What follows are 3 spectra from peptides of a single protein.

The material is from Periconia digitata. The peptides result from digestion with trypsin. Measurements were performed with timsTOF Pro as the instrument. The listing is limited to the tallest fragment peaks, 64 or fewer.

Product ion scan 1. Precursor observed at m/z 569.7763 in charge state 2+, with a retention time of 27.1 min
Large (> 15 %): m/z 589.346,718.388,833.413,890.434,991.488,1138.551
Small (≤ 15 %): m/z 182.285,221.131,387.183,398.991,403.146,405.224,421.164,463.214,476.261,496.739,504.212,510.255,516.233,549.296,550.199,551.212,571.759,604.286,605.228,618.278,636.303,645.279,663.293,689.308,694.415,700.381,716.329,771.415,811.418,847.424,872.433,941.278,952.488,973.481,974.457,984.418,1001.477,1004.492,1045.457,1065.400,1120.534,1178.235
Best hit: FTGDELAMVR [99%]
Labelled peaks: {"405.224": "y(3)", "476.261": "y(4)", "589.346": "y(5)", "718.388": "y(6)", "833.413": "y(7)", "890.434": "y(8)", "991.488": "y(9)", "421.164": "b(4)", "663.293": "b(6)", "700.381": "y(6)-H2O", "872.433": "y(8)-H2O", "973.481": "y(9)-H2O", "974.457": "y(9)-NH3", "645.279": "b(6)-H2O", "1138.551": "prec", "403.146": "int(TGDE)"}

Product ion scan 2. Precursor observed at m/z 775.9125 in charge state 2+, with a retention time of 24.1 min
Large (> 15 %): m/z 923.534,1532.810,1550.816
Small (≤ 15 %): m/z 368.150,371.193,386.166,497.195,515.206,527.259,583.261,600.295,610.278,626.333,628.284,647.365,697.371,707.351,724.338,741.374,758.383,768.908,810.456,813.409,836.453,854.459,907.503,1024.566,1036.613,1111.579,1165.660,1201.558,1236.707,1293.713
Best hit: EQGAEIIIAVSHQR [99%]
Labelled peaks: {"527.259": "y(4)", "626.333": "y(5)", "697.371": "y(6)", "810.456": "y(7)", "923.534": "y(8)", "1036.613": "y(9)", "1165.660": "y(10)", "1236.707": "y(11)", "1293.713": "y(12)", "647.365": "y(12)²⁺", "386.166": "b(4)", "515.206": "b(5)", "628.284": "b(6)", "741.374": "b(7)", "854.459": "b(8)", "1024.566": "b(10)", "1111.579": "b(11)", "368.150": "b(4)-H2O", "497.195": "b(5)-H2O", "610.278": "b(6)-H2O", "724.338": "b(7)-NH3", "836.453": "b(8)-H2O", "907.503": "b(9)-H2O", "600.295": "a(6)", "1550.816": "prec", "371.193": "int(GAEI)"}

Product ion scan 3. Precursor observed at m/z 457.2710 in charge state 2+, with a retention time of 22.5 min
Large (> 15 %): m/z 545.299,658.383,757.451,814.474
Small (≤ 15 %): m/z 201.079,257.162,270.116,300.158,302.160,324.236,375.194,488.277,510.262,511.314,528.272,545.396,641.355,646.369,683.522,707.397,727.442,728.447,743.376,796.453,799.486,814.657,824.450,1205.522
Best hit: VGVIGLAER [99%]
Labelled peaks: {"375.194": "y(3)", "488.277": "y(4)", "545.299": "y(5)", "658.383": "y(6)", "757.451": "y(7)", "814.474": "y(8)", "528.272": "y(5)-NH3", "641.355": "y(6)-NH3", "796.453": "y(8)-H2O"}

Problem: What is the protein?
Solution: Uncharacterized protein (PDIGIT_LOCUS3637, A0A9W4U7S3).

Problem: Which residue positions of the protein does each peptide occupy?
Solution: VGVIGLAER (168-176), EQGAEIIIAVSHQR (207-220), FTGDELAMVR (591-600).

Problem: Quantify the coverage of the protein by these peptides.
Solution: Covered residues: 33/649 (5%).